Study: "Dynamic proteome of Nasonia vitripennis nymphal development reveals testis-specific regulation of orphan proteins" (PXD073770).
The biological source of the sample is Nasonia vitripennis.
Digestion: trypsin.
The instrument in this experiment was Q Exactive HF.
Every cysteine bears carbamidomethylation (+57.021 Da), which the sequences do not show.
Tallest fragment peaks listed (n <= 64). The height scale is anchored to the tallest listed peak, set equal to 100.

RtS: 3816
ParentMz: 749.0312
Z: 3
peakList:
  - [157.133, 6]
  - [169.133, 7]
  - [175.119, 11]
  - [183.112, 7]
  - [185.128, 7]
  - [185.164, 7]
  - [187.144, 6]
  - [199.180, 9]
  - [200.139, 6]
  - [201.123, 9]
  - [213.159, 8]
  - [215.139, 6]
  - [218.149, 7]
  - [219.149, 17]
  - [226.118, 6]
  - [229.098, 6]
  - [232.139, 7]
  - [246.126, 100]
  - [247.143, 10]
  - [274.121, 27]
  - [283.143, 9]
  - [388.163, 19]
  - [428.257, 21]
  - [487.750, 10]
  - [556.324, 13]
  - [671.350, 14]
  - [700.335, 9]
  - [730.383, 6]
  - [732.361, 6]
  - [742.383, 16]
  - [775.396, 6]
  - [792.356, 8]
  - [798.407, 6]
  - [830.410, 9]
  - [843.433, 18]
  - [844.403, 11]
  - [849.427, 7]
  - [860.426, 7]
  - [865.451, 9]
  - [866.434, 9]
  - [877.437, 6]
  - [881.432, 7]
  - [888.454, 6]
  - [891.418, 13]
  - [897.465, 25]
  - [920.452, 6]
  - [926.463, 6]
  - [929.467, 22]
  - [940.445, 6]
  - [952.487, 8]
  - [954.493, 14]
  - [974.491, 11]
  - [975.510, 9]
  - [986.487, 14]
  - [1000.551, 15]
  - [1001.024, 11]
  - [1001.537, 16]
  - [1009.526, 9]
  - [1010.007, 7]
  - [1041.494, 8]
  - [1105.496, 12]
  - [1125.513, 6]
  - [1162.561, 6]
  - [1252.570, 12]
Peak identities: 246.126: a2, 274.121: b2, 897.465: y16-CH4SO²⁺, 929.467: y16²⁺, 388.163: b3, 1000.551: y9, 986.487: y17²⁺, 830.410: y14²⁺, 201.123: y2-NH3, 700.335: y12²⁺, 792.356: b13²⁺, 218.149: y2, 920.452: y16-H2O²⁺, 200.139: y2-H2O, 798.407: y14-CH4SO²⁺
Peptide: CINPTFIM(ox)DHPQIM(ox)SPLAK, fairly high, 90%
PTMs: oxidation on M8 and oxidation on M14; Precursor error: -1.0 ppm; Explained intensity: 38%; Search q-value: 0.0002; Taxon: Nasonia vitripennis; Measured neutral mass: 2244.072 Da